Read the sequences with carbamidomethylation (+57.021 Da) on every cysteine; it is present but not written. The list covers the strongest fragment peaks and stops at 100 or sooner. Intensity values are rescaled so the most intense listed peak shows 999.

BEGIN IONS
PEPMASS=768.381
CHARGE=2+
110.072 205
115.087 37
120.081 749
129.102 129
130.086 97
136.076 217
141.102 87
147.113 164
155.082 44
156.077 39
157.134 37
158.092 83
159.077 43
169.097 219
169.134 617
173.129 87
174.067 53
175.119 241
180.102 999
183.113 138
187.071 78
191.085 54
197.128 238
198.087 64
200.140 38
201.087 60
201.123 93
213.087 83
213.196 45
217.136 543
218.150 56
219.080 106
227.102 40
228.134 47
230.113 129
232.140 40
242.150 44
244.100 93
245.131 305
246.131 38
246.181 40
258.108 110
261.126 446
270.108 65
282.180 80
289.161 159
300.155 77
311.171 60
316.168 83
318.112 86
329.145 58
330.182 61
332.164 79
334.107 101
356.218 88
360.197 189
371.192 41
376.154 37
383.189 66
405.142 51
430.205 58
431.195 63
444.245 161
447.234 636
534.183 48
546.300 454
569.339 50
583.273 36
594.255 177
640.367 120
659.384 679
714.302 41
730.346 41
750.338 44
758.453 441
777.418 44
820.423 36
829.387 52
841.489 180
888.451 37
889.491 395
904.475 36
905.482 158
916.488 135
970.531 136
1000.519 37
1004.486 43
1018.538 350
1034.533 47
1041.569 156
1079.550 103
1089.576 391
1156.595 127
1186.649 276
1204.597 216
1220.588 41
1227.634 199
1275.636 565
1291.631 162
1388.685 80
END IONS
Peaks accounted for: 175.119 -> y1 +R; 232.140 -> y2 +G; 289.161 -> y3 +G; 360.197 -> y4 +A; 447.234 -> y5 +S; 546.300 -> y6 +V; 659.384 -> y7 +L; 758.453 -> y8 +V; 889.491 -> y9 +M; 1018.538 -> y10 +E; 1089.576 -> y11 +A; 1204.597 -> y12 +D; 1275.636 -> y13 +A; 261.126 -> b2 +LM(+15.99); 332.164 -> b3 +A; 158.092 -> y1-NH3; 430.205 -> y5-NH3; 1000.519 -> y10-H2O; 197.128 -> b2-CH4SO; 383.189 -> b4-CH4SO; 583.273 -> b6-CH4SO; 258.108 -> internal-ADA; 334.107 -> internal-M(+15.99)AD; 405.142 -> internal-M(+15.99)ADA; 431.195 -> internal-AEMV
Best hit: LM(+15.99)ADAEMVLVSAGGR
Certainty: 99%
Lower-ranked matches: none
PTMs: oxidation on M2; Molecular formula: C63H110N18O22S2; Calculated mass: 1534.7483 Da; Share of listed intensity explained: 39%; Bond coverage: 13 of 14; Source protein: DENN domain-containing protein Crag isoform X1 (LOC118274167, A0A9R0DBY9); Residues: 107-121; Taxon: Spodoptera frugiperda; Observed mass: 1534.747 Da; Order not shown by the fragments: L1-M2

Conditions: Organisms in this study: Spodoptera frugiperda and Trichoplusia ni. Sample conditions: strain: Sf21; material: cells; extract: tryptic peptides, high pH reversed-phase prefractionated; method: MaxQuant Andromeda peak list, HCD FTMS. Proteolysis was carried out with trypsin. Charge deconvolution was applied to those fragments whose charge was readable.